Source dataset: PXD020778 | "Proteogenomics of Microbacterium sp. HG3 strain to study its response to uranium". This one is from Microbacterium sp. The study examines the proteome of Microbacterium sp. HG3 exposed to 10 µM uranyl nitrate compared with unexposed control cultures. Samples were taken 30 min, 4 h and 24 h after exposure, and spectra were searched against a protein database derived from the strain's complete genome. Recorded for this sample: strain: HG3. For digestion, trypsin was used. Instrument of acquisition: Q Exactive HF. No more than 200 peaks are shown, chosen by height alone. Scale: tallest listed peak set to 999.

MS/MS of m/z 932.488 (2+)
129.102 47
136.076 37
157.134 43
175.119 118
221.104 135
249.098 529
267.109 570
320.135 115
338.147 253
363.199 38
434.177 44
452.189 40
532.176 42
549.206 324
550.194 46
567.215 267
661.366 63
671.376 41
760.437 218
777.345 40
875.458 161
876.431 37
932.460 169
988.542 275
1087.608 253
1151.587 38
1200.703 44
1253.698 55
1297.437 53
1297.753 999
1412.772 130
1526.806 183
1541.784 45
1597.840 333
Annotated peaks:
y(1) +R 175.119
y(3) +ST 363.199
y(6) +QGL 661.366
y(7) +V 760.437
y(8) +D 875.458
y(9) +L 988.542
y(10) +V 1087.608
y(11) +I 1200.703
y(12) +P 1297.753
y(13) +D 1412.772
y(14) +N 1526.806
y(15) +A 1597.840
b(2) +EH 267.109
b(3) +A 338.147
b(4) +N 452.189
b(5) +D 567.215
b(7) +PI 777.345
b(8) +V 876.431
b(2)-H2O 249.098
b(3)-H2O 320.135
b(4)-H2O 434.177
b(5)-H2O 549.206
b(5)-NH3 550.194
Match: EHANDPIVLDVQGLSTR
Conf.: 90%
Mods: none
Chemical formula: C79H130N24O28
Intensity explained: 88%
Bond coverage: 12 of 16
Neutral mass: 1862.961 Da